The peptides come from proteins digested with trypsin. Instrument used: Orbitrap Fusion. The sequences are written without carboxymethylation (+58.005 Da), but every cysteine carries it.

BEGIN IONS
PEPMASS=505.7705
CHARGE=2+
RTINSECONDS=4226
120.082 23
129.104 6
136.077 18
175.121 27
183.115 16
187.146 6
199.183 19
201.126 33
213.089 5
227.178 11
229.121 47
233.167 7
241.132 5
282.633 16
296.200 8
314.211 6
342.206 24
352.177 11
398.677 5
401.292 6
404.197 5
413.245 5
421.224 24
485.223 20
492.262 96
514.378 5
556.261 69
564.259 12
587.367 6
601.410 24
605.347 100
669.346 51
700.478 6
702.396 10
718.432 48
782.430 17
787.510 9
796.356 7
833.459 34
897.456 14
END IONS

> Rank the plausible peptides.
1. LDILAYM(ox)R: 99%

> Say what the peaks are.
Imm-Y 136.077, y1 175.121, a2 201.126, b2 229.121, a3 314.211, b3 342.206, int. DILA 413.245, y3-CH4SO 421.224, y3 485.223, y4-CH4SO 492.262, y4 556.261, y5-CH4SO 605.347, y5 669.346, y6-CH4SO 718.432, y6 782.430, y7-CH4SO 833.459, y7 897.456

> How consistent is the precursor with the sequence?
Computed m/z 505.7706, giving -0.2 ppm error.

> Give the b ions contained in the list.
b2 and b3.

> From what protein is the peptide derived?
Glutathione peroxidase (A0A8D1MGB1), residues 210 to 217; the same sequence is also encoded elsewhere (other genes: 8).